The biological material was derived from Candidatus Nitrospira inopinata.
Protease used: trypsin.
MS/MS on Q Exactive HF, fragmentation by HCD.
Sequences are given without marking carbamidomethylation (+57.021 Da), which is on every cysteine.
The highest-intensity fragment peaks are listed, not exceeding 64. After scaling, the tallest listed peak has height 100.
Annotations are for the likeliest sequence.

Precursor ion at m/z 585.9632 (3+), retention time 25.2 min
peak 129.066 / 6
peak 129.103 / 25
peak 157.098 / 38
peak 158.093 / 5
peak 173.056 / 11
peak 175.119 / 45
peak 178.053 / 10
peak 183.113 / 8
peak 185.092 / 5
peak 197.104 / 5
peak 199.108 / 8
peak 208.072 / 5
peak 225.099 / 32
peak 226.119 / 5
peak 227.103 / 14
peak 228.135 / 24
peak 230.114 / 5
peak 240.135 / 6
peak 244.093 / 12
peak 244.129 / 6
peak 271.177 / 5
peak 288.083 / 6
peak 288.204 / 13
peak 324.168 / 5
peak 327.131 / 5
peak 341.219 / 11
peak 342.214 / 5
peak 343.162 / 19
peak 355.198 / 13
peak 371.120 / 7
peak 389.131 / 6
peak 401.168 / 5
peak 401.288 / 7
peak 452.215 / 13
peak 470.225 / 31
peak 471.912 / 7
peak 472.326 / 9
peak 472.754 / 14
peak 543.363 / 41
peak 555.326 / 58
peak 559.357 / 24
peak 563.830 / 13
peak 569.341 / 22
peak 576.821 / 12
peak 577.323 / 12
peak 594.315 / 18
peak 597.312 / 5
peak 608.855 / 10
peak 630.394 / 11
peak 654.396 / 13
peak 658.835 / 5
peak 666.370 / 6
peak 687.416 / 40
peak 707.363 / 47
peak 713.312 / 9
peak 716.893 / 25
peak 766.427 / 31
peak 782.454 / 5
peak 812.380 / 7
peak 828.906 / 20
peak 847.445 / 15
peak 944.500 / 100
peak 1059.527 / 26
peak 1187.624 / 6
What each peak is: 175.119: y1 | 288.204: y2 | 401.288: y3 | 472.326: y4 | 559.357: y5 | 630.394: y6 | 687.416: y7 | 847.445: y8 | 944.500: y9 | 472.754: y9++ | 1059.527: y10 | 1187.624: y11 | 594.315: y11++ | 658.835: y12++ | 707.363: y13++ | 828.906: y16++ | 157.098: b2 | 228.135: b3 | 343.162: b4 | 812.380: b8 | 158.093: y1-NH3 | 271.177: y2-NH3 | 129.103: a2 | 129.066: internal GA | 199.108: internal PE-CO | 227.103: internal PE | 230.114: internal ASA | 244.093: internal GAD | 244.129: internal KD | 355.198: internal PEK | 470.225: internal DPEK
Peptide call: VGADPEKDPCGASAILR [99%]
Theoretical neutral mass: 1754.8621 Da
Explained intensity: 60%
Cleavages seen: 16 of 16
Order not fixed by the main ion series: none